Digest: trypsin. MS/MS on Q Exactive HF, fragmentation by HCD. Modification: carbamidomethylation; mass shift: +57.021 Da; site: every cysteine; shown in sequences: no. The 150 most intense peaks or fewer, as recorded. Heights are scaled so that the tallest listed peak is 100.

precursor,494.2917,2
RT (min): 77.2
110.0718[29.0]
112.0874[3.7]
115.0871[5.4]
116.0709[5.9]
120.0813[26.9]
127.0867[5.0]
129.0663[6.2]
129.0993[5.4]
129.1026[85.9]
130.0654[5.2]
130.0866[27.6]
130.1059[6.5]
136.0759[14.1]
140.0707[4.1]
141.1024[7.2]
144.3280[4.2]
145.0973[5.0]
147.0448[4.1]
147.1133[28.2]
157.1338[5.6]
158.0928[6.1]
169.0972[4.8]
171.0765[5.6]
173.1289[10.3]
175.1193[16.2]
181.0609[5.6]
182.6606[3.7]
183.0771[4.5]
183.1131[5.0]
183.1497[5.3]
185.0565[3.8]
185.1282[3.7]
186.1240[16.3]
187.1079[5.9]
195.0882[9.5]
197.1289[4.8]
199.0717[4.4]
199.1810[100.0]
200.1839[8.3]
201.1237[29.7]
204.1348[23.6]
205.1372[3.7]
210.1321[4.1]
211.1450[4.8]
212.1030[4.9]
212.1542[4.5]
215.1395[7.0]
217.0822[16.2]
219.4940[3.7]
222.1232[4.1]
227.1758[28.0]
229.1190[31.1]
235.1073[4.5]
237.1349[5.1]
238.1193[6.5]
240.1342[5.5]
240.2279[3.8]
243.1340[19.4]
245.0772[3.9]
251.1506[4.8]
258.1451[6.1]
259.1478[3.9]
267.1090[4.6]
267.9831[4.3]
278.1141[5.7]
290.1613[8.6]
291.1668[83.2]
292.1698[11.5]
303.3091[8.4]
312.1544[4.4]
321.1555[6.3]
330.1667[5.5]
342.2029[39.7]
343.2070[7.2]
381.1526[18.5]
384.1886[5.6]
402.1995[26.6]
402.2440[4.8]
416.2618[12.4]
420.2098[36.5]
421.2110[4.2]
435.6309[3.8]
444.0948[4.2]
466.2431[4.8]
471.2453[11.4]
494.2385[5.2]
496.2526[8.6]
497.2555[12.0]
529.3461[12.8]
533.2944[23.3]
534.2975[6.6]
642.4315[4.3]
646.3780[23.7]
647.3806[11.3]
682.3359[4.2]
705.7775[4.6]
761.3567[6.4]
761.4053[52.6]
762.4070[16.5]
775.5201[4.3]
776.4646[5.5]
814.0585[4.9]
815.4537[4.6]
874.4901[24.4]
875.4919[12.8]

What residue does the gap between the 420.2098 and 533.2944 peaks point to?
The spacing comes out at 113.0846. That corresponds to leucine or isoleucine (L/I), residue mass 113.0841.

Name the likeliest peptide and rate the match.
ILDLIESGK (99%)

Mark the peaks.
147.1133	y1
204.1348	y2
291.1668	y3
420.2098	y4
533.2944	y5
646.3780	y6
761.4053	y7
874.4901	y8
227.1758	b2
342.2029	b3
129.1026	y1-H2O
130.0866	y1-NH3
186.1240	y2-H2O
187.1079	y2-NH3
402.1995	y4-H2O
258.1451	y5-H2O++
199.1810	a2
199.0717	int. ES-H2O
201.1237	int. LD-CO
215.1395	int. IE-CO
217.0822	int. ES
229.1190	int. LD
243.1340	int. IE
312.1544	int. IES-H2O
330.1667	int. IES
471.2453	int. DLIE
130.1059	y1-H2O M+1
200.1839	a2 M+1
205.1372	y2 M+1
292.1698	y3 M+1
343.2070	b3 M+1
421.2110	y4 M+1
534.2975	y5 M+1
647.3806	y6 M+1
762.4070	y7 M+1
875.4919	y8 M+1

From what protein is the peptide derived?
Aldehyde dehydrogenase 1A1 (Aldh1a1, P24549), residues 354 to 362.

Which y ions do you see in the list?
y1, y2, y3, y4, y5, y6, y7 and y8.

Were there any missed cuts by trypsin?
No missed cleavages.

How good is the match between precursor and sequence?
Referenced to the computed m/z of 494.2897, the error is +4.1 ppm.